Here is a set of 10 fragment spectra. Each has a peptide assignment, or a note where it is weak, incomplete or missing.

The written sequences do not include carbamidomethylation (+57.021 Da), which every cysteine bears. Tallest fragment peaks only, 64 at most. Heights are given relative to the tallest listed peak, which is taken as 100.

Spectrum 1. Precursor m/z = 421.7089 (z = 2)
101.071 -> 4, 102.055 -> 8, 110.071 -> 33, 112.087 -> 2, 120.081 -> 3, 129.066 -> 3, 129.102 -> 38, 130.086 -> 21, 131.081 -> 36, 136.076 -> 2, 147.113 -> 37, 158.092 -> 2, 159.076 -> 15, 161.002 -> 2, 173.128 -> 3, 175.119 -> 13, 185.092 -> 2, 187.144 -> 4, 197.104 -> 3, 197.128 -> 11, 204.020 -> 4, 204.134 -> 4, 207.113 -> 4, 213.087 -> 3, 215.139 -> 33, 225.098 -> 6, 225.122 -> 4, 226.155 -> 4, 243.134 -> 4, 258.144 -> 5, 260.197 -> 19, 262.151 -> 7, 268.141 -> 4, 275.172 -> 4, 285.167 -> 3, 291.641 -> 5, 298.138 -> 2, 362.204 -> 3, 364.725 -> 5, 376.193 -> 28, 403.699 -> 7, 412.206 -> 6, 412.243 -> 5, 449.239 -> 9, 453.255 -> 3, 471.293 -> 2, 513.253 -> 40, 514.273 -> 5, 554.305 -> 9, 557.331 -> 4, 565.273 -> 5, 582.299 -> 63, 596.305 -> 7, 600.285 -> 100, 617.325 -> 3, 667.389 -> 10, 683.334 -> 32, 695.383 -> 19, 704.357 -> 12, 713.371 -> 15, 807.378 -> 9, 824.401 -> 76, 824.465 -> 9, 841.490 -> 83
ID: SASFSSQK isolated at M+1 [0.99]
Theoretical neutral mass: 840.3977 Da
Order not shown by the fragments: S1-A2
What each peak is: 129.102 y1-H2O; 147.113 y1; 131.081 a2; 683.334 y6; 130.086 y1-NH3; 159.076 b2; 449.239 y4; 596.305 y5; 412.206 prec-H2O++; 258.144 y2-NH3; 275.172 y2; 225.122 y4++; 101.071 imm Q; 120.081 imm F; 362.204 y3

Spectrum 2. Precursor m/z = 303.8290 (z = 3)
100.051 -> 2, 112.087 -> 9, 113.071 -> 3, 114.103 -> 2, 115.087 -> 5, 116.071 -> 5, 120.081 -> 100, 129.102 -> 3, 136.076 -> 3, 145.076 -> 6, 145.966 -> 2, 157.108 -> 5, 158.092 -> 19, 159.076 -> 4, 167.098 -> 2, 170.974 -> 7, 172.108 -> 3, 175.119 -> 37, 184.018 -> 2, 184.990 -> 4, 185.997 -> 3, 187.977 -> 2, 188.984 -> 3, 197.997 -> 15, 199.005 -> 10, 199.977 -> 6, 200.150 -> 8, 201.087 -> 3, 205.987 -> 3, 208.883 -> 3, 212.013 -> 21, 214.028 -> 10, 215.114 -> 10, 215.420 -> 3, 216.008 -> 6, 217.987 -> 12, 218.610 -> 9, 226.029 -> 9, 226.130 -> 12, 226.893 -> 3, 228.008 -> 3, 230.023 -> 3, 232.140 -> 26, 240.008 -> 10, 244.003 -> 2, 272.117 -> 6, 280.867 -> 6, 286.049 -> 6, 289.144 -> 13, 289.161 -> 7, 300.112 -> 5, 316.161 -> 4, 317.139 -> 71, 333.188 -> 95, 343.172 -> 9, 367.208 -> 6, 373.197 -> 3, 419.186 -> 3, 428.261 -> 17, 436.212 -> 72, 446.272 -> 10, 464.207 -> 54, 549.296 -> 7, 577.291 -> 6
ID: RCFLTGR [0.98]
Theoretical neutral mass: 908.4651 Da
Order not shown by the fragments: R1-C2
What each peak is: 120.081 imm F; 333.188 y3; 436.212 a3; 317.139 b2; 464.207 b3; 175.119 y1; 232.140 y2; 158.092 y1-NH3; 428.261 y4-H2O; 215.114 y2-NH3; 446.272 y4; 112.087 imm R-NH3; 549.296 a4; 577.291 b4; 300.112 b2-NH3; 157.108 y1-H2O; 316.161 y3-NH3; 159.076 internal TG; 167.098 y3++

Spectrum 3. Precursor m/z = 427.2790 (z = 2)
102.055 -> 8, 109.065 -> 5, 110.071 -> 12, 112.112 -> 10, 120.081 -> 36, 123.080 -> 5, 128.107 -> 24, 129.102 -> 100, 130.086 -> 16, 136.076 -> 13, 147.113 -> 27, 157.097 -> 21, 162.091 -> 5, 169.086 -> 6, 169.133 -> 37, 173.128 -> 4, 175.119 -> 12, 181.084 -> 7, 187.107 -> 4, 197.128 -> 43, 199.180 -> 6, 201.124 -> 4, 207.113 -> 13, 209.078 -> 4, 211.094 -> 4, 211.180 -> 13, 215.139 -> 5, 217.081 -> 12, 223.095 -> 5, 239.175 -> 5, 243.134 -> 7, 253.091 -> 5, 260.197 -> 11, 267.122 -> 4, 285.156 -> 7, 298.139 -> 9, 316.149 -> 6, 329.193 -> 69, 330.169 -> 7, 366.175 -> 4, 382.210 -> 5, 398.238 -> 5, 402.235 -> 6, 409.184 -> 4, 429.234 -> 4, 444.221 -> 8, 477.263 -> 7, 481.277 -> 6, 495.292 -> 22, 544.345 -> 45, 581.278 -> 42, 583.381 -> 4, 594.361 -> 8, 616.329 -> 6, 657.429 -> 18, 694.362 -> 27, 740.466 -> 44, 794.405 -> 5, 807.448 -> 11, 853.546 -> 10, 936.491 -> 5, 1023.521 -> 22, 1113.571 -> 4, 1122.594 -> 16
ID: unidentified

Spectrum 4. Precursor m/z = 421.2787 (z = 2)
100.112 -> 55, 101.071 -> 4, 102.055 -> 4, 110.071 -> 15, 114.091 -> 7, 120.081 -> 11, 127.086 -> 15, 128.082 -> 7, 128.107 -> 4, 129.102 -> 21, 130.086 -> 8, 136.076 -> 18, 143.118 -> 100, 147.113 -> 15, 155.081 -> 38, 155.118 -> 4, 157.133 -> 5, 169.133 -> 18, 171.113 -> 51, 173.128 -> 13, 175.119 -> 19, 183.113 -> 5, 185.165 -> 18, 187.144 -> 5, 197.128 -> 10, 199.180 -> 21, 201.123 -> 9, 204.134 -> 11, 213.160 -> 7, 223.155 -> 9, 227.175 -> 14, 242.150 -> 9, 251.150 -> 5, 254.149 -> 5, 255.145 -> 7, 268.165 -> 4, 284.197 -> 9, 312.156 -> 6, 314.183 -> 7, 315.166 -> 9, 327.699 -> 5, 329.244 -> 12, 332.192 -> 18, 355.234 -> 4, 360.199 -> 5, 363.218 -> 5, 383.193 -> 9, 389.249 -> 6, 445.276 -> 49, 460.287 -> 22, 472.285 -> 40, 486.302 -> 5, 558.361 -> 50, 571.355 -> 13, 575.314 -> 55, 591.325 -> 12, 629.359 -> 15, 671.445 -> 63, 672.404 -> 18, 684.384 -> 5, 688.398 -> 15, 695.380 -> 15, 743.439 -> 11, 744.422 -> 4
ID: AVIILQGK [0.90]
Theoretical neutral mass: 840.5433 Da
Order not shown by the fragments: A1-V2
What each peak is: 143.118 a2; 671.445 y6; 171.113 b2; 558.361 y5; 445.276 y4; 129.102 y1-H2O; 332.192 y3; 147.113 y1; 204.134 y2; 315.166 y3-NH3; 284.197 b3; 130.086 y1-NH3; 314.183 y3-H2O; 355.234 internal ILQ; 101.071 imm Q

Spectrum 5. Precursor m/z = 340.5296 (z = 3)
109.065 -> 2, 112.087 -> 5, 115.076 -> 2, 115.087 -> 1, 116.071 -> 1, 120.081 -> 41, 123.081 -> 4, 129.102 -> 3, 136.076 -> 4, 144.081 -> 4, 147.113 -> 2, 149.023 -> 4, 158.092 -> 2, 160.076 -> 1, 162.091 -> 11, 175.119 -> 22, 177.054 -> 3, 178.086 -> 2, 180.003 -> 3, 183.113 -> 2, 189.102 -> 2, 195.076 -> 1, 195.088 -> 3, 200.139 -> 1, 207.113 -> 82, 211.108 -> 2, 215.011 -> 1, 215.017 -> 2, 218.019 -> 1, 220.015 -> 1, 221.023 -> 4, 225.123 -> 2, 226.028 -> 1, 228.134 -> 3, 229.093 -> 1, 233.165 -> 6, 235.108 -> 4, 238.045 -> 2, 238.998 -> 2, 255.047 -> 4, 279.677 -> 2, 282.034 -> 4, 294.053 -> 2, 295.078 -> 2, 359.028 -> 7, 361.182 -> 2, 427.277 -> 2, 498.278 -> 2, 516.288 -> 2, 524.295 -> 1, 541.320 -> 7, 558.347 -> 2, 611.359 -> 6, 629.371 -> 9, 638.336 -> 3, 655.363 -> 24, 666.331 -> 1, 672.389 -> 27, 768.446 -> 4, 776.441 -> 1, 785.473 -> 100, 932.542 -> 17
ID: SFINNLRR [0.99]
Theoretical neutral mass: 1018.5672 Da
From protein: Keratin, type II cytoskeletal 1 (KRT1, P04264)
Location: 233-240
Specificity: one end was not made by the enzyme
Order not shown by the fragments: N5-R7
What each peak is: 785.473 y6; 207.113 a2; 120.081 imm F; 672.389 y5; 655.363 y5-NH3; 175.119 y1; 932.542 y7; 541.320 y4-NH3; 112.087 imm R-NH3; 235.108 b2; 768.446 y6-NH3; 228.134 internal IN; 558.347 y4; 279.677 y4++; 158.092 y1-NH3; 427.277 y3-NH3; 498.278 internal NNLR; 200.139 internal IN-CO; 229.093 internal NN

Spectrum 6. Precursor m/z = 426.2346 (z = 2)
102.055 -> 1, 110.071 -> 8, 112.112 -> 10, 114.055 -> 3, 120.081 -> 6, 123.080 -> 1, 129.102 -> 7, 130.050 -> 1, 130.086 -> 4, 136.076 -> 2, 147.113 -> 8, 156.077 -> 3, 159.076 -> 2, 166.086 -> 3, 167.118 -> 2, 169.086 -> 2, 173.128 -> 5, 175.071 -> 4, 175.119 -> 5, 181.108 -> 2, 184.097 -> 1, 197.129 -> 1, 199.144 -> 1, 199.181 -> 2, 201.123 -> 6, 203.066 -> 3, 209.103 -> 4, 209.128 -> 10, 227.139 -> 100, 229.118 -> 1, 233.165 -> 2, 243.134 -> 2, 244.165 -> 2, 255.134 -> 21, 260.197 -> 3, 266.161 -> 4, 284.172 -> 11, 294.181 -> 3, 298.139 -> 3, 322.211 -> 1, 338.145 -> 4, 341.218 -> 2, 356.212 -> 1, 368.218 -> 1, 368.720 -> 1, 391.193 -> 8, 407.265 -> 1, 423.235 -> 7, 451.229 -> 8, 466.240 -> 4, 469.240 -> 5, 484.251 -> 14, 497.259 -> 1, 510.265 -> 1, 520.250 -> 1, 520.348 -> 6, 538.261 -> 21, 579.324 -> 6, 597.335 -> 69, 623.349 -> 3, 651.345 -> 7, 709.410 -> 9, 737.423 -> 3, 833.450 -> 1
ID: [Delta:H(2)C(2)]-DILEAHK [0.65]; or anything else [0.35]
What each peak is: 227.139 a2; 597.335 y5; 255.134 b2; 484.251 y4; 284.172 y2; 147.113 y1; 451.229 internal LEAH; 110.071 imm H; 129.102 y1-H2O; 579.324 y5-H2O; 266.161 y2-H2O; 130.086 y1-NH3; 209.103 internal AH; 466.240 y4-H2O; 338.145 internal EAH; 114.055 a1; 243.134 internal LE; 181.108 internal AH-CO; 497.259 b4; 102.055 imm E; 368.218 b3

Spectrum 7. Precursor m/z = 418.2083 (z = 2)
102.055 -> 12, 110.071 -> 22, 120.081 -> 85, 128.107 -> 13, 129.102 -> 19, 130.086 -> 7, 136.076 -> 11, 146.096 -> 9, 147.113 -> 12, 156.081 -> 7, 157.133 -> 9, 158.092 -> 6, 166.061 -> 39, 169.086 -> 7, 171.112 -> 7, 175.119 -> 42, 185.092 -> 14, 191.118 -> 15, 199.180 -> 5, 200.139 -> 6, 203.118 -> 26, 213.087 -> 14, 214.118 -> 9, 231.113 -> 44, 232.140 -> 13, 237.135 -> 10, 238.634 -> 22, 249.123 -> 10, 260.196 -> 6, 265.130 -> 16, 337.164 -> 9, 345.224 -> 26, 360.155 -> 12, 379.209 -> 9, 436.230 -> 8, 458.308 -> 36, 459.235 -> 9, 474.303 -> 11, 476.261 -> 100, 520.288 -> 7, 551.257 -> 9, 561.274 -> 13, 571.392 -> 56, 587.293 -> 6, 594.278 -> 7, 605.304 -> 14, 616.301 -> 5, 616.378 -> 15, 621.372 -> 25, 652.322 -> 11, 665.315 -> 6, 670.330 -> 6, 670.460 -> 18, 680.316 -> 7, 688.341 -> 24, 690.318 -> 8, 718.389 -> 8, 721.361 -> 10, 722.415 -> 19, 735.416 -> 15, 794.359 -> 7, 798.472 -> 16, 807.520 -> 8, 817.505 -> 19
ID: no reliable match

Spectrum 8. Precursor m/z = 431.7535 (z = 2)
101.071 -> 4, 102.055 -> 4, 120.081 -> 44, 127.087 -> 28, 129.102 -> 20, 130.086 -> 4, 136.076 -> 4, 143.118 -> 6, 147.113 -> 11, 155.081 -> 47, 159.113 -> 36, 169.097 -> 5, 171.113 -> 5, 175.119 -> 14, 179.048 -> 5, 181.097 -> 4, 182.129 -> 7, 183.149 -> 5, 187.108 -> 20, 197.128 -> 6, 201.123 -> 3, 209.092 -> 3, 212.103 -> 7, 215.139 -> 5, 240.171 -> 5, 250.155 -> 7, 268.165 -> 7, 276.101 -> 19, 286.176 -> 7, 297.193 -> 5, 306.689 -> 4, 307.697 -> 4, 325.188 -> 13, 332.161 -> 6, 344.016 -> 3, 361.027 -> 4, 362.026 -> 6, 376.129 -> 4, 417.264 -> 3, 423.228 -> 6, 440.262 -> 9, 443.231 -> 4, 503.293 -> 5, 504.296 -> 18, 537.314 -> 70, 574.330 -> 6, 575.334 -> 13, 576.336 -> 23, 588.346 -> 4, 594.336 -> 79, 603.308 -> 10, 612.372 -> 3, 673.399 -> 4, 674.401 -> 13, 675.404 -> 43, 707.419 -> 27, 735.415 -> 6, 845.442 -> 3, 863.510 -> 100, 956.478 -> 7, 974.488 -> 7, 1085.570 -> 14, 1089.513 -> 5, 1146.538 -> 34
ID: GPLGPPPAR isolated at M+1 [0.99]
Theoretical neutral mass: 860.4868 Da
From protein: Histone deacetylase complex subunit SAP18 (LOC104249551, A0A1U7YMF7)
Location: 18-26
Order not shown by the fragments: G1-P2, P6-A8
What each peak is: 594.336 y6; 537.314 y5; 155.081 b2; 127.087 a2; 707.419 y7; 175.119 y1; 325.188 b4; 440.262 y4; 268.165 b3; 250.155 b3-H2O; 240.171 a3; 297.193 a4

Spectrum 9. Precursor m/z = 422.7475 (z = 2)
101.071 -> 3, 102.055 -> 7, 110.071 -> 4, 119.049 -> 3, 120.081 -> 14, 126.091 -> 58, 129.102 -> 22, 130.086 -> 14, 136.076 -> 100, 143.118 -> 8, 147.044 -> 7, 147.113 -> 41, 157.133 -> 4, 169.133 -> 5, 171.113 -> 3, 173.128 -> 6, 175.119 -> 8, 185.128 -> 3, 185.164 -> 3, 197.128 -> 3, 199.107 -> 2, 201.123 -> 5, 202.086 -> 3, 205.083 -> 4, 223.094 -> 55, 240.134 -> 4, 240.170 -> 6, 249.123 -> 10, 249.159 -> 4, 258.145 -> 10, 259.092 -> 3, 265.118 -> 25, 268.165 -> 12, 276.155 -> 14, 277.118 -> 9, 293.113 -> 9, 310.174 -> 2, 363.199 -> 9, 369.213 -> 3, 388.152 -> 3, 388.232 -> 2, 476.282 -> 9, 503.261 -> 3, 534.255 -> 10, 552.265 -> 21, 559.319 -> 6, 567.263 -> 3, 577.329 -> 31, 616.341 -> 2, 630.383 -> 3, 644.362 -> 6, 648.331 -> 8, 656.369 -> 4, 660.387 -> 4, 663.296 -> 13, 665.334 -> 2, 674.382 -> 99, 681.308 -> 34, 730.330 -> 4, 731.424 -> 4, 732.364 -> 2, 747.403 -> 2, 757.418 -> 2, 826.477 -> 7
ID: [Acetyl]-KPTITSR [0.65]; or K[Acetyl]PTITSR [0.25]
What each peak is (best match): 674.382 y6; 577.329 y5; 268.165 b2; 476.282 y4; 363.199 y3; 175.119 y1; 143.118 a1; 240.170 a2; 559.319 y5-H2O; 656.369 y6-H2O; 171.113 b1; 369.213 b3

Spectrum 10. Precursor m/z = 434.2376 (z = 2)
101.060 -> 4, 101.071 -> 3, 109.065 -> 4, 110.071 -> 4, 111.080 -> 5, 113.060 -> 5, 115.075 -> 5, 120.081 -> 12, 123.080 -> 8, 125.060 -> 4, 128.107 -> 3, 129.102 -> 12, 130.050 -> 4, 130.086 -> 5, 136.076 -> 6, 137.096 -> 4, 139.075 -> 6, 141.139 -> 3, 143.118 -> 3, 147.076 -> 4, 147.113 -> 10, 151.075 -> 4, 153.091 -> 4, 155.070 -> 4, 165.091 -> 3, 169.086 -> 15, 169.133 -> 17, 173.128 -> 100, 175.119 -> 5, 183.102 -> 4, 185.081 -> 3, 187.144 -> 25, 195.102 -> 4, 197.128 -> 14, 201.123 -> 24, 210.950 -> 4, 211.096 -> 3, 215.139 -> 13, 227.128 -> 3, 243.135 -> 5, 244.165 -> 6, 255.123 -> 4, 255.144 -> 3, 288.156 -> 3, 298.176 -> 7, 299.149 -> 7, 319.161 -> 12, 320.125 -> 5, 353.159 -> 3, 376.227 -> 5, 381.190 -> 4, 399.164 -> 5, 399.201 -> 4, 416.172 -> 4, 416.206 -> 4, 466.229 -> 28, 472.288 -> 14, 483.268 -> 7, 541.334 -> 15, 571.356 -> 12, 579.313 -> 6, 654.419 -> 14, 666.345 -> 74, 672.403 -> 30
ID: SLSIFGDK isolated at M+1 [0.98]
Theoretical neutral mass: 865.4545 Da
Order not shown by the fragments: S1-L2, G6-D7
What each peak is: 173.128 a2; 666.345 y6; 466.229 y4; 201.123 b2; 120.081 imm F; 319.161 y3; 129.102 y1-H2O; 147.113 y1; 579.313 y5; 320.125 internal FGD; 130.086 y1-NH3; 288.156 b3

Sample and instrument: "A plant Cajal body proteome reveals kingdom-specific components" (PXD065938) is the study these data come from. The sample originates from Nicotiana benthamiana. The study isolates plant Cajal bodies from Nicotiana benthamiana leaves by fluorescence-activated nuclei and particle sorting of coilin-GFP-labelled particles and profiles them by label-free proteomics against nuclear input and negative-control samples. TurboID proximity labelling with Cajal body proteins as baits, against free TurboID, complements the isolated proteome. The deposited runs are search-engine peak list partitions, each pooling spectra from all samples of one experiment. Enzyme used for proteolysis: trypsin. Peaks come from MaxQuant's processed lists, in which most multiply charged fragments are given as 1+.